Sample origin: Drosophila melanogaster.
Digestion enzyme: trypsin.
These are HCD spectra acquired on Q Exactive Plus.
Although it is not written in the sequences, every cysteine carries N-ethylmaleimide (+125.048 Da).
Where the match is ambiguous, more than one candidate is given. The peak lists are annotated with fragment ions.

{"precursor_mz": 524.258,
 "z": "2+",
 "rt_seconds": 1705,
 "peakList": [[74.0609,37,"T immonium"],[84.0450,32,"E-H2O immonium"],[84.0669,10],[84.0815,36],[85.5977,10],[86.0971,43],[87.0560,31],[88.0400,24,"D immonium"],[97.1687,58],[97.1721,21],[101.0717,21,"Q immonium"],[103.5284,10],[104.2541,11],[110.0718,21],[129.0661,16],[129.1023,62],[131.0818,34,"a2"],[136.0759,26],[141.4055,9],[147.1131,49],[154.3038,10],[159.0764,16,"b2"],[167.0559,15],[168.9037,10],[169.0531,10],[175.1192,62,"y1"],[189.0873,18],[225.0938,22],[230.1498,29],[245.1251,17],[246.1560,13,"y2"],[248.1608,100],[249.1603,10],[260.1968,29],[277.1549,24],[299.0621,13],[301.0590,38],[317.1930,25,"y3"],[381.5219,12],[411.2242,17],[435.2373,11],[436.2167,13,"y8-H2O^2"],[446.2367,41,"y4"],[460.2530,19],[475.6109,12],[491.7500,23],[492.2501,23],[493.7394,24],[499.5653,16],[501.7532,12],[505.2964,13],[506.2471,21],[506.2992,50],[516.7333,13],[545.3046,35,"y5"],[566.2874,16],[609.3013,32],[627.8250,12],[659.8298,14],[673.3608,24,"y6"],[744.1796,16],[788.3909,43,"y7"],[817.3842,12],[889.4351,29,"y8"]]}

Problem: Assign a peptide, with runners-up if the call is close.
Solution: GTTDQVEAAR
How sure: confident
Close rivals: none in contention

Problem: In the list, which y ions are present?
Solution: y1, y2, y3, y4, y5, y6, y7 and y8.